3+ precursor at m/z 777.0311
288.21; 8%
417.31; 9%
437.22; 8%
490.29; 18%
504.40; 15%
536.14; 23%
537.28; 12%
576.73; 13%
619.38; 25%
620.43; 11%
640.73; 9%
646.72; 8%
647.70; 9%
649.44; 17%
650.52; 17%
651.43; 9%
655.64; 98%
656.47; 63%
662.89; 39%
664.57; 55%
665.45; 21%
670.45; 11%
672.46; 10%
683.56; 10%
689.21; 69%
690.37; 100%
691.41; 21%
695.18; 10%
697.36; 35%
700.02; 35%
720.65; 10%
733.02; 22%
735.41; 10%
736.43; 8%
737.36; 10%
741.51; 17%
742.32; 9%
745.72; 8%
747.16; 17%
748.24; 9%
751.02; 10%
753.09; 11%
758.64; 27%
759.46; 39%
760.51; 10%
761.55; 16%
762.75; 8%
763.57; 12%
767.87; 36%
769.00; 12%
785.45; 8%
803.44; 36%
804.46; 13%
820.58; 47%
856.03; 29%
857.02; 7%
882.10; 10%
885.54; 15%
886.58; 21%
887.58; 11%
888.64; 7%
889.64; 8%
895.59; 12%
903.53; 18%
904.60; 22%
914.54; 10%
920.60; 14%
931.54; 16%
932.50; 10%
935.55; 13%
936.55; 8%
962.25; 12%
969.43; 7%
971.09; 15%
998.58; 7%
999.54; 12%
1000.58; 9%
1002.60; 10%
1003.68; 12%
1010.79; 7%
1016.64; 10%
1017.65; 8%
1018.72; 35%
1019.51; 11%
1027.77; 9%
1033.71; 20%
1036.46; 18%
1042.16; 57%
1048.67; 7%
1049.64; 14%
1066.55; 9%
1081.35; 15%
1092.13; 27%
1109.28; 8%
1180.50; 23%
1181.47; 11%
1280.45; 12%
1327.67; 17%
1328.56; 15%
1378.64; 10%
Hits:
- FVPGTFDDDDAFAQLAETLEK [near certain, 99%]
Chemical formula: C105H153N23O37; Calculated mass: 2328.0798 Da; Bonds covered: 11 of 20; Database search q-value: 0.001; From protein: Glucose-6-phosphate 1-dehydrogenase 2 (zwf2, P9WN73); Position in protein: 107-127; Residues whose order the peaks leave open: F1-V2, P3-F6, D7-A11, E20-K21
Explained peaks: 490.29 -> y4, 619.38 -> y5, 620.43 -> y5 M+1, 649.44 -> b6, 664.57 -> b12^2+, 690.37 -> y6, 691.41 -> y6 M+1, 700.02 -> b13^2+, 785.45 -> y7-H2O, 803.44 -> y7, 804.46 -> y7 M+1, 820.58 -> b15^2+, 856.03 -> b16^2+, 914.54 -> y16^2+ or y8-NH3, 920.60 -> b17^2+, 931.54 -> y8, 932.50 -> y8 M+1, 971.09 -> b18^2+, 1002.60 -> y9, 1018.72 -> b19-H2O^2+, 1027.77 -> b19^2+, 1042.16 -> y19^2+, 1180.50 -> b11, 1181.47 -> b11 M+1, 1327.67 -> b12, 1328.56 -> b12 M+1

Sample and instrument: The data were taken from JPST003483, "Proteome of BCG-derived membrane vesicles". This sample is of Mycobacterium tuberculosis variant bovis BCG origin. Sample details: strain: BCG; material: membrane vesicles; extract: SDS-PAGE in-gel tryptic digest. Proteins were digested with trypsin. The instrument used was LTQ Orbitrap Velos Pro. Fragment masses are of low resolution, good to about 0.5 m/z.